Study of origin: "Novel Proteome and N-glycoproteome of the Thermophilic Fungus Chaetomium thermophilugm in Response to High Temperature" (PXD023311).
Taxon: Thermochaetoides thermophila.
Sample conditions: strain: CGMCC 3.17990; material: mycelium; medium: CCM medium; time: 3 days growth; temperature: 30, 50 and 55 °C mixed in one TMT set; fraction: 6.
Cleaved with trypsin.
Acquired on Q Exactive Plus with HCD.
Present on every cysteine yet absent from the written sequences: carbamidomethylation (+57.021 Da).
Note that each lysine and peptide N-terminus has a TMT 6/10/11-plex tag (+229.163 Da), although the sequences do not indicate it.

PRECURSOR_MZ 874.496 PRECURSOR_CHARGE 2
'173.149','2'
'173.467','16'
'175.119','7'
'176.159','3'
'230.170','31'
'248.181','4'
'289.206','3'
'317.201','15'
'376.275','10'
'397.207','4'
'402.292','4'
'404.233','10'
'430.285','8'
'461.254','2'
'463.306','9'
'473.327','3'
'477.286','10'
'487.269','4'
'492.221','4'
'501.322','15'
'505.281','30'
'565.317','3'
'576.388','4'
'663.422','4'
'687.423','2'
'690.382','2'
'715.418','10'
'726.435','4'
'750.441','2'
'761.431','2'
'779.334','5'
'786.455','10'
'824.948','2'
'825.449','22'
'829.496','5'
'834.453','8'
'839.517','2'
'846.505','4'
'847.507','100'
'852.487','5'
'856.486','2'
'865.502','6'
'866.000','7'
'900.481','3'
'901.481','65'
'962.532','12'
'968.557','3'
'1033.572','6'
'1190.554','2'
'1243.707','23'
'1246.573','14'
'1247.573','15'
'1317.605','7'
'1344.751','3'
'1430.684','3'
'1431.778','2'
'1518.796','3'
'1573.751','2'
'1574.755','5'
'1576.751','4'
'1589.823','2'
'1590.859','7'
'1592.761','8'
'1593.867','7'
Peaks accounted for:
376.275 → y1
463.306 → y2
576.388 → y3
663.422 → y4
847.507 → y6
962.532 → y7
1033.572 → y8
1243.707 → y10
1344.751 → y11
1431.778 → y12
317.201 → b1
404.233 → b2
505.281 → b3
715.418 → b5
786.455 → b6
901.481 → b7
829.496 → y6-H2O
565.317 → y9-NH3²⁺
487.269 → b3-H2O
289.206 → a1
477.286 → a3
687.423 → a5
397.207 → internal PLAD
230.170 → intact tag
Top hit: SSTPLADPSSLSK, probability 0.99
Formula: C70[13C]8H132N16[15N]2O26 | Bond coverage: 10 of 12 | Source protein: Proteasome subunit alpha type (CTHT_0013890, G0S1K1) | Position in protein: 51-63 | Taxon: Chaetomium thermophilum